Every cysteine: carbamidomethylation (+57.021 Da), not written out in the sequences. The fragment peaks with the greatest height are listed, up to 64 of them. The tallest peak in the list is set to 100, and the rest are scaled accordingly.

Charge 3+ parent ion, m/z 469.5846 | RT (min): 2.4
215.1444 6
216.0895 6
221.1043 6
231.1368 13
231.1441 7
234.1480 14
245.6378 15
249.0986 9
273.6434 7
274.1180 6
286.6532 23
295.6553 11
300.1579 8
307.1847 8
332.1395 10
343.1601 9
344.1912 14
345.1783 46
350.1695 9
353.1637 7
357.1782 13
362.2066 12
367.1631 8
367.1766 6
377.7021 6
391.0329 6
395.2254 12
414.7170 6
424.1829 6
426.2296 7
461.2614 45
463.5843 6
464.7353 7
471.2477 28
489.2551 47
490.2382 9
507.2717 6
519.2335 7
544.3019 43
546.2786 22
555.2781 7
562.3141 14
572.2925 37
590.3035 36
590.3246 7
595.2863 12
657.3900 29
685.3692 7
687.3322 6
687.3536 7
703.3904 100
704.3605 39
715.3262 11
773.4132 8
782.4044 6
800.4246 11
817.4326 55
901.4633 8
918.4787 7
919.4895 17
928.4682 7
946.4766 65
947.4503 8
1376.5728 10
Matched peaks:
703.39	b6
946.48	b8
817.43	b7
489.26	b4-H2O
345.18	y3-NH3
704.36	y6
572.29	b5-H2O
590.30	b5
286.65	b5-H2O++
562.31	a5
234.15	y2
344.19	y3-H2O
357.18	int(LNE)
231.14	y4++
362.21	y3
295.66	b5++
800.42	y7-NH3
490.24	b4-NH3
343.16	int(NEV)
590.32	y5
685.37	b6-H2O
918.48	a8
464.74	b8-H2O++
928.47	b8-H2O
507.27	b4
463.58	precursor-H2O+++
221.10	int(HT[Dehydrated])
687.33	y6-NH3
Candidate: QLQHT[Dehydrated]LNEVQSK (60%)
Precursor neutral mass: 1405.732 Da

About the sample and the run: Cleaved with trypsin. Instrument of acquisition: timsTOF Pro.